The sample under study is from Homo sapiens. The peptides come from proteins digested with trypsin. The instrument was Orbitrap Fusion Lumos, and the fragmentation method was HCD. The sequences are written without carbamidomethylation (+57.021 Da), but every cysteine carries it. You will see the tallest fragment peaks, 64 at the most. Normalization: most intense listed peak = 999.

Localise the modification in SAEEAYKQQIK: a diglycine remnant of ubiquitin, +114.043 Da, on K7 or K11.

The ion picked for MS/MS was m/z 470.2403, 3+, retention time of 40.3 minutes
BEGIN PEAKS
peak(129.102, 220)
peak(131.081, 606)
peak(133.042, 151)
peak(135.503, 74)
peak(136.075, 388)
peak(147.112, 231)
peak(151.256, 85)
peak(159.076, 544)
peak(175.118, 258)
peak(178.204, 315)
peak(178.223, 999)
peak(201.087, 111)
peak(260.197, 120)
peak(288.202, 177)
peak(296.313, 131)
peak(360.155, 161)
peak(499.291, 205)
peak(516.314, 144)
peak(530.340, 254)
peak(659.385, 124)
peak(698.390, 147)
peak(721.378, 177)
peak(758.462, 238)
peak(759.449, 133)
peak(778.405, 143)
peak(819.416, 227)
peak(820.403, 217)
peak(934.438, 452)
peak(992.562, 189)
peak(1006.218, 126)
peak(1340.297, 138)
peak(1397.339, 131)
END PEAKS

y1 at 147.112, y2 at 260.197 and y4 at 516.314 will fit K7 but will not fit K11. The modification sits at K7, so the peptide is SAEEAYK(gg)QQIK.

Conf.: near certain, 99%
Assigned peaks: 131.081 is a2 | 159.076 is b2 | 136.075 is immonium Y | 758.462 is y5 | 147.112 is y1 | 129.102 is y1-H2O | 499.291 is y4-NH3 | 992.562 is y7 | 516.314 is y4 | 260.197 is y2